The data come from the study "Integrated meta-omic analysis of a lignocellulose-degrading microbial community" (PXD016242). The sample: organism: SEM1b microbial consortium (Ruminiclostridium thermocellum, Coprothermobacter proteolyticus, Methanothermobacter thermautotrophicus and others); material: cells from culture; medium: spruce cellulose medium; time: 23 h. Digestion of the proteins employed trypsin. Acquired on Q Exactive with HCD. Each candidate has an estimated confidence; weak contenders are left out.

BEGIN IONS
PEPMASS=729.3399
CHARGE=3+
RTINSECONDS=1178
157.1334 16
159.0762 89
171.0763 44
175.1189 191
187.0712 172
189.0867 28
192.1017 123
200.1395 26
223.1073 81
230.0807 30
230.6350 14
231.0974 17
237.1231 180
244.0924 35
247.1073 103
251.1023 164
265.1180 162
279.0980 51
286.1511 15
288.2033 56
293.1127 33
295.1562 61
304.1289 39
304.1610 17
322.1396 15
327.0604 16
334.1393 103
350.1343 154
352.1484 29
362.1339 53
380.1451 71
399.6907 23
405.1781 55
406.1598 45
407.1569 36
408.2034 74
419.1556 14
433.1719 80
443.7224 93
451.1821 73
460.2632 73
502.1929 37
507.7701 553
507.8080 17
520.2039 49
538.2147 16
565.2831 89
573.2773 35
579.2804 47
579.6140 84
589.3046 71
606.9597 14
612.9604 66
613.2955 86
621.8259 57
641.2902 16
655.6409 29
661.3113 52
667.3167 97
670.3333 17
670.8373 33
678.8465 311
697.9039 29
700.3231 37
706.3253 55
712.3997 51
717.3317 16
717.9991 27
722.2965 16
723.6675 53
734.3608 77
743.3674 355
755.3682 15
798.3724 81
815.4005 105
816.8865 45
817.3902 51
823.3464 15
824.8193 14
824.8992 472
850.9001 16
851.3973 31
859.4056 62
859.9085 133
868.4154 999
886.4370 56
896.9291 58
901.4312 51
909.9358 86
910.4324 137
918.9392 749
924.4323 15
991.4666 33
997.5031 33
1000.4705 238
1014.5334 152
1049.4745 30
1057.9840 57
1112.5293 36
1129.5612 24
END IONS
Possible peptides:
* AN[Deamidated]YTSYENIDKAPEERER: 99%
Calculated monoisotopic mass: 2184.9924 Da; Precursor mass error: +2.5 ppm; Intensity explained: 86%; Cleavages seen: 16 of 17; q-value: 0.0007; Source protein: Elongation factor Tu (tuf, A3DJ00); Position in protein: 42-59; Protein's organism: Acetivibrio thermocellus; Neutral mass: 2184.998 Da
Explained peaks:
159.0762  a2
171.0763  int(TS-H2O)
175.1189  y1
187.0712  b2
189.0867  int(TS)
200.1395  int(KA)
223.1073  int(SY-CO)
230.6350  y3^2
237.1231  int(YT-CO)
244.0924  int(EN)
247.1073  int(YT-H2O)
251.1023  int(SY)
265.1180  int(YT)
279.0980  int(N[Deamidated]Y)
286.1511  y2-H2O
293.1127  int(YE)
295.1562  y4^2
304.1610  y2
322.1396  a3
334.1393  int(YTS-H2O)
350.1343  b3
352.1484  int(YTS)
362.1339  int(N[Deamidated]YT-H2O)
380.1451  int(N[Deamidated]YT)
399.6907  y6-NH3^2
407.1569  int(YEN)
408.2034  y6^2
433.1719  b4-H2O
443.7224  y7^2
451.1821  b4
460.2632  y3
507.7701  y8^2
520.2039  b5-H2O
538.2147  b5
565.2831  y9^2
589.3046  y4
612.9604  y15^3
613.2955  y15^3 M+1
621.8259  y10^2
641.2902  int(PEERE)
667.3167  y16^3
670.3333  y11-NH3^2
678.8465  y11^2
723.6675  prec-NH3^3
734.3608  y12-H2O^2
743.3674  y12^2
798.3724  y6-NH3
815.4005  y6
824.8992  y13^2
859.4056  y14-H2O^2
859.9085  y14-NH3^2
868.4154  y14^2
886.4370  y7
909.9358  y15-H2O^2
910.4324  y15-NH3^2
918.9392  y15^2
991.4666  y16-H2O^2
997.5031  y8-NH3
1000.4705  y16^2
1014.5334  y8
1049.4745  y17-NH3^2
1057.9840  y17^2
1112.5293  y9-NH3
1129.5612  y9